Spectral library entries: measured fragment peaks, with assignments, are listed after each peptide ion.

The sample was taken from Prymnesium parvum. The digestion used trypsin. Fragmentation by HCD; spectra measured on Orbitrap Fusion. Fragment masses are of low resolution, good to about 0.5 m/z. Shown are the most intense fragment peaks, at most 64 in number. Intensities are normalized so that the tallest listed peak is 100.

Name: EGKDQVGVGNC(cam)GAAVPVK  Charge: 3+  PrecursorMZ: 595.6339
* (1033.57,6)
* (973.46,9)
* (972.49,9) y10
* (956.49,6)
* (845.58,7)
* (802.52,8)
* (801.41,7) y8
* (795.50,6) b8-H2O
* (745.37,6)
* (715.32,8)
* (714.36,10) b7
* (697.32,6)
* (696.32,7) b7-H2O
* (658.35,5)
* (657.39,6) b6
* (642.40,19)
* (641.45,29) y7
* (639.30,8) b6-H2O
* (617.36,5)
* (604.37,5)
* (602.30,5)
* (585.24,7)
* (584.41,12) y6
* (558.30,6) b5
* (541.17,7)
* (540.29,7) b5-H2O
* (514.35,17)
* (513.35,13) y5
* (489.26,6)
* (469.16,7)
* (443.21,8)
* (442.32,12) y4
* (430.23,5)
* (429.21,6)
* (412.20,11) b4-H2O
* (401.20,6) y8^2+
* (360.06,6)
* (345.22,6)
* (344.25,29)
* (343.29,100) y3
* (332.11,6)
* (315.11,6) b3
* (299.14,5)
* (298.11,7)
* (297.23,7) b3-H2O
* (289.02,9)
* (281.09,5)
* (271.10,6)
* (246.21,9) y2
* (244.16,8)
* (228.14,5)
* (205.15,8)
* (200.19,6)
* (197.15,12)
* (186.19,6)
* (185.19,8)
* (183.16,6)
* (175.11,6)
* (172.09,9) y3^2+
* (169.17,13) b2-H2O
* (159.10,9) a2
* (157.11,17)
* (155.08,5)
* (147.16,25) y1
ID confidence: almost certain

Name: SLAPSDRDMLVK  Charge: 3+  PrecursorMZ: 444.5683
* (1060.50,3) y9
* (985.48,6)
* (963.48,5) y8
* (957.45,7)
* (914.49,7)
* (886.45,20)
* (858.41,9) y7-H2O
* (815.41,14)
* (787.42,6)
* (773.40,6)
* (747.38,2)
* (745.42,2)
* (729.36,2)
* (718.41,2)
* (714.39,1)
* (702.34,8)
* (642.19,3)
* (585.37,2)
* (575.31,3)
* (571.18,2) b6
* (566.32,9) y10^2+
* (530.80,12) y9^2+
* (517.20,2)
* (490.28,2) y4
* (486.30,6)
* (482.26,3) y8^2+
* (429.75,3)
* (408.21,4)
* (394.17,4)
* (387.12,2)
* (373.22,2)
* (361.21,2)
* (351.61,3)
* (340.17,2)
* (286.14,3) b6^2+
* (276.18,3)
* (272.22,2) b3
* (258.11,4)
* (246.18,13) y2
* (244.14,2) a3
* (229.10,2)
* (228.25,3) y2-H2O
* (226.20,2)
* (217.19,1)
* (209.09,2)
* (201.17,30) b2
* (195.18,1)
* (185.15,5)
* (183.18,3) b2-H2O
* (175.12,3)
* (173.55,7)
* (173.16,100) a2
* (172.83,4)
* (169.20,2)
* (159.19,2)
* (157.13,6)
* (147.14,25) y1
* (141.13,4)
* (136.09,4)
* (130.14,22)
* (129.16,25) y1-H2O
* (128.12,4)
* (121.14,2)
* (120.15,11)
ID confidence: almost certain

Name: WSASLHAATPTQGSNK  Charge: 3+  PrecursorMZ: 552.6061
* (990.48,10)
* (975.44,12) y10 13C
* (974.54,31) y10
* (919.68,11)
* (903.41,25) y9
* (832.54,27)
* (807.33,11)
* (739.42,10)
* (735.33,22) y15^2+ or b7-H2O
* (731.39,48) y7
* (729.56,19)
* (695.28,10)
* (691.95,15) y14^2+
* (634.30,18) y6
* (617.24,13)
* (616.29,11) y6-H2O
* (598.35,9)
* (567.34,19)
* (556.16,20)
* (544.31,13)
* (543.78,14)
* (543.25,13)
* (539.44,10)
* (534.34,13)
* (533.38,13) y5
* (496.23,13)
* (480.36,11)
* (405.34,14) y4
* (405.03,9)
* (404.25,9)
* (366.18,19)
* (333.16,25)
* (327.27,9)
* (322.25,16)
* (300.12,11)
* (259.11,10)
* (247.07,11)
* (246.08,11) a2
* (244.16,36) y2-NH3
* (243.26,9)
* (242.06,11)
* (229.12,11)
* (228.15,12)
* (226.11,11)
* (219.15,15)
* (209.07,11)
* (201.13,10)
* (200.22,11)
* (187.19,11)
* (186.09,9)
* (185.18,24)
* (175.12,14)
* (173.12,13)
* (171.14,16)
* (170.14,58)
* (159.11,100) imm. W
* (158.15,15)
* (157.10,24)
* (156.15,10)
* (147.08,21) y1
* (136.12,15)
* (132.12,28)
* (131.03,9)
* (130.20,23)
ID confidence: almost certain

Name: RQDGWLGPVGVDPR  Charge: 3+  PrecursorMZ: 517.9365
* (814.51,7) b7 13C
* (813.45,25) b7
* (809.40,8)
* (796.47,8) y8
* (785.35,6)
* (756.35,12) b6
* (739.46,11) y7
* (728.35,10)
* (694.38,4)
* (652.24,6)
* (644.50,4)
* (644.09,6)
* (643.33,25) b5
* (642.43,8) y6
* (627.47,6)
* (615.40,11)
* (598.25,4)
* (544.35,5) y5 13C
* (543.33,19) y5
* (500.17,5)
* (482.05,4)
* (478.32,6)
* (468.29,12) y4-H2O
* (457.23,13) b4
* (432.34,5)
* (400.20,6) b3
* (371.27,5)
* (322.20,4)
* (308.10,4)
* (276.31,5)
* (275.24,4)
* (274.06,5)
* (273.18,11)
* (272.20,100) y2
* (260.11,6)
* (255.11,4)
* (254.22,7) y2-H2O
* (242.18,4)
* (233.18,5)
* (231.06,8)
* (229.14,5)
* (227.16,10)
* (226.16,5)
* (225.13,5)
* (213.09,7)
* (201.11,5)
* (199.19,10)
* (197.19,7)
* (187.13,4)
* (185.17,9)
* (175.12,11) y1
* (170.01,7)
* (169.14,11)
* (159.11,10) imm. W
* (158.05,6)
* (157.14,8) y1-H2O
* (155.09,12)
* (147.13,10)
* (143.17,4) b2^2+
* (141.04,5)
* (136.05,8)
* (130.11,14)
* (129.16,16) a1
* (127.10,8)
ID confidence: almost certain